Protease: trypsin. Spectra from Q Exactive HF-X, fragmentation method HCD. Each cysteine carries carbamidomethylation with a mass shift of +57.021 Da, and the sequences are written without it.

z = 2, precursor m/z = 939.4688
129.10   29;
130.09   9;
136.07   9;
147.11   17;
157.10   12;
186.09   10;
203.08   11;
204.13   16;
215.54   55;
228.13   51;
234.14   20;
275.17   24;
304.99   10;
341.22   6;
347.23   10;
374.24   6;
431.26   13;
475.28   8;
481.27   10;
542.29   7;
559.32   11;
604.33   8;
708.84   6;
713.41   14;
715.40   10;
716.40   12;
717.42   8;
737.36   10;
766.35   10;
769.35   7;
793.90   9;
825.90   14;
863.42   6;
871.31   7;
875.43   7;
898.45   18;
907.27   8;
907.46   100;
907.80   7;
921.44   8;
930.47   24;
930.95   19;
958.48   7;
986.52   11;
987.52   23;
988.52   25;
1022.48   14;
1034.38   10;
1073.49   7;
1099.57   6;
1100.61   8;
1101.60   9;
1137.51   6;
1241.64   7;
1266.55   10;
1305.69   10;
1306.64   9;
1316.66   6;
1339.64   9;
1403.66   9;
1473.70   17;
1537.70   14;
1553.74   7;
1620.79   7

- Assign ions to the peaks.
  907.46: prec-CH4SO(2+); 228.13: b3; 129.10: y1-H2O; 930.47: prec-H2O(2+); 234.14: y2; 930.95: prec-NH3(2+); 147.11: y1; 1473.70: y13-CH4SO; 825.90: y14(2+); 1537.70: y13; 1022.48: y8; 766.35: b14(2+); 347.23: y3; 481.27: b6-H2O; 737.36: y13-CH4SO(2+); 1266.55: y10; 793.90: y14-CH4SO(2+); 1403.66: b13; 130.09: y1-NH3; 1339.64: b13-CH4SO; 475.28: y4; 604.33: y5; 875.43: y15(2+); 769.35: y13(2+); 958.48: y8-CH4SO; 341.22: b4; 1137.51: y9

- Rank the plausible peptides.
  AGVLGTLEDM[Oxidation]RDEQLSK (almost certain, 99%)

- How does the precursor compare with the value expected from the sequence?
  Error +1.6 ppm vs. calculated m/z 939.4673.

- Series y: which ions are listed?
  y1, y2, y3, y4, y5, y8, y9, y10, y13, y14 and y15.